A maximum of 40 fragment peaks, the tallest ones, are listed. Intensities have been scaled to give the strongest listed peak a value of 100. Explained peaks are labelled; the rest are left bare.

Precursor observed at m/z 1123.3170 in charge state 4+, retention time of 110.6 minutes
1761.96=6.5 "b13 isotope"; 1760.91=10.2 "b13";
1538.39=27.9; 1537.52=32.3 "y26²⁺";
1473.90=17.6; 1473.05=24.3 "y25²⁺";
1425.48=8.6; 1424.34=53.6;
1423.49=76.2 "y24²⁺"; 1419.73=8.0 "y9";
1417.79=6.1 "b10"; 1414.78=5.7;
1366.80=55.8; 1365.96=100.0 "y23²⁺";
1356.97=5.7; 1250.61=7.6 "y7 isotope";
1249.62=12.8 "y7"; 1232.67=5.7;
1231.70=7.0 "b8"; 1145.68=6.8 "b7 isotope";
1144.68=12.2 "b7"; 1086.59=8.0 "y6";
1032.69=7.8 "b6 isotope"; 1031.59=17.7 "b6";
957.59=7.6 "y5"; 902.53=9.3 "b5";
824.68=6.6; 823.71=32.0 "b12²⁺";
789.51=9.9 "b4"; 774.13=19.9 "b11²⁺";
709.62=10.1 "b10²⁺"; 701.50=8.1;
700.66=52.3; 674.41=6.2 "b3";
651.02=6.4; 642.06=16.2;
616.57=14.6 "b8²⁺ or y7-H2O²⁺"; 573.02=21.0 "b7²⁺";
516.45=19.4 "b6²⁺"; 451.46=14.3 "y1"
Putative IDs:
#1 [TMTpro]-QIQDLELSSVEVDPC[Carbamidomethyl]GDAQAAAEGAVLGLYEYDDLK[TMTpro]	fairly confident
Mods: a TMTpro tag on the N-terminus, carbamidomethylation on C15 and a TMTpro tag on K36; Calculated mass: 4489.2344 Da; Backbone bonds with an ion: 15 of 35; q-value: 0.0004; Taxon: Homo sapiens; Residues the ladder does not order: Q1-Q3, S9-V10, P14-L27, G28-L29, Y32-L35

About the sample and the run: Source organism: Homo sapiens. The digesting enzyme was trypsin. MS/MS on Orbitrap Eclipse, fragmentation by CID. Fragment tolerance: 0.5 m/z.